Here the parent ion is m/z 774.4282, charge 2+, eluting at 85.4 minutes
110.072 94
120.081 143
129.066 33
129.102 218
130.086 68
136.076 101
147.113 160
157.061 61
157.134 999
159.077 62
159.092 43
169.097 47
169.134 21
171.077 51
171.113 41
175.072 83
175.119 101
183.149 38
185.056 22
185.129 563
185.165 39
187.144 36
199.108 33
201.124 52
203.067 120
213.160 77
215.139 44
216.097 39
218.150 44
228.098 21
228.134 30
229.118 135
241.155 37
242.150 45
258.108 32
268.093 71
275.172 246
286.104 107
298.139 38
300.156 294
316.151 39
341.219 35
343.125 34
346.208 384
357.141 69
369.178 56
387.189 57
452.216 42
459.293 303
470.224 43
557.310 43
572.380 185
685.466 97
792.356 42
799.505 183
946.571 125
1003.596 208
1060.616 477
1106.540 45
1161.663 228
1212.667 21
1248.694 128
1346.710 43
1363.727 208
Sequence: ALDSTGGFNLLLAGAK
Confidence in the match: 0.99
Mods: none
Formula: C69H114N18O22
Error: +4.1 ppm
Organism: Myxococcus xanthus
Neutral mass: 1546.842 Da
Ion assignments: 120.081 [Imm-F]; 129.066 [AG internal]; 129.102 [y1-H2O]; 130.086 [y1-NH3]; 147.113 [y1]; 157.134 [a2]; 159.077 [TG internal]; 175.072 [DS-CO internal]; 185.056 [DS-H2O internal]; 185.129 [b2]; 201.124 [y2-NH3]; 203.067 [DS internal]; 216.097 [TGG internal]; 218.150 [y2]; 228.134 [NL internal]; 229.118 [LD internal]; 242.150 [LAG internal]; 275.172 [y3]; 298.139 [LDS-H2O internal]; 300.156 [b3]; 316.151 [LDS internal]; 341.219 [NLL internal]; 346.208 [y4]; 369.178 [b4-H2O]; 387.189 [b4]; 459.293 [y5]; 470.224 [b5-H2O]; 572.380 [y6]; 685.466 [y7]; 799.505 [y8]; 946.571 [y9]; 1003.596 [y10]; 1060.616 [y11]; 1161.663 [y12]; 1248.694 [y13]; 1363.727 [y14]

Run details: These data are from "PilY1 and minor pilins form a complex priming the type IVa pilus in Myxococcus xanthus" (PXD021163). The sample is from Myxococcus xanthus DK 1622. Recorded for this sample: strain: DK1622 derivative. Digest: trypsin. Instrument used: Q Exactive.